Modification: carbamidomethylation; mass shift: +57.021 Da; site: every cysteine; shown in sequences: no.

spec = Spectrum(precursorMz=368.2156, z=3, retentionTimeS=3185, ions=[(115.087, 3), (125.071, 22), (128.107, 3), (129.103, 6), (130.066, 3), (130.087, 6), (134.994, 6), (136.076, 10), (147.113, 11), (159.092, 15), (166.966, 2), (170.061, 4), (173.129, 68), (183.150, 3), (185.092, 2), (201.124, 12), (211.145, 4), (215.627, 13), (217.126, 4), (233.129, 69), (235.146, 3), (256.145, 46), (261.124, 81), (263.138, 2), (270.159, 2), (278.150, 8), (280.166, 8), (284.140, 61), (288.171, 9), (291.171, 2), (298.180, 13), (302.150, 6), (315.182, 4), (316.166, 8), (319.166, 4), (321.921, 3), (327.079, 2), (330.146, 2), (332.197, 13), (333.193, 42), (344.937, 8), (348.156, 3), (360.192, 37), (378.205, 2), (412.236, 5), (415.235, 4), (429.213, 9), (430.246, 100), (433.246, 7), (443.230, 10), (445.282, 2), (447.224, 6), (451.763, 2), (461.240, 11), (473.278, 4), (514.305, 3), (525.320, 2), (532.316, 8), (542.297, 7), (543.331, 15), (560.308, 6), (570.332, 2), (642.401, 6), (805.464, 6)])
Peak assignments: 129.103 = y1-H2O; 130.087 = y1-NH3; 136.076 = immonium Y; 147.113 = y1; 159.092 = immonium W; 173.129 = a2; 183.150 = int(LP-CO); 201.124 = b2; 211.145 = int(LP); 215.627 = y3++; 233.129 = int(PY-CO); 235.146 = int(YV-CO); 256.145 = int(PW-CO); 261.124 = int(PY); 263.138 = int(YV); 280.166 = b3-H2O; 284.140 = int(PW); 298.180 = b3; 315.182 = y2-H2O; 316.166 = y2-NH3; 333.193 = y2; 360.192 = int(PYV); 412.236 = y3-H2O; 430.246 = y3; 433.246 = a4; 443.230 = b4-H2O; 451.763 = y7++; 461.240 = b4; 473.278 = int(LPYV); 525.320 = y4-H2O; 532.316 = a5; 542.297 = b5-H2O; 543.331 = y4; 560.308 = b5; 570.332 = int(PYVLP); 642.401 = y5; 805.464 = y6
Top candidate: SLPYVLPWK
Conf.: secure, 99%
Alternatives: nothing close
Formula: C56H83N11O12
Theoretical neutral mass: 1101.6223 Da
Cleavages seen: 7 of 8
Neutral mass: 1101.625 Da
Order not shown by the fragments: S1-L2

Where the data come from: Taxon: Homo sapiens. Proteolytic enzyme: trypsin. Peptide fragmentation: HCD.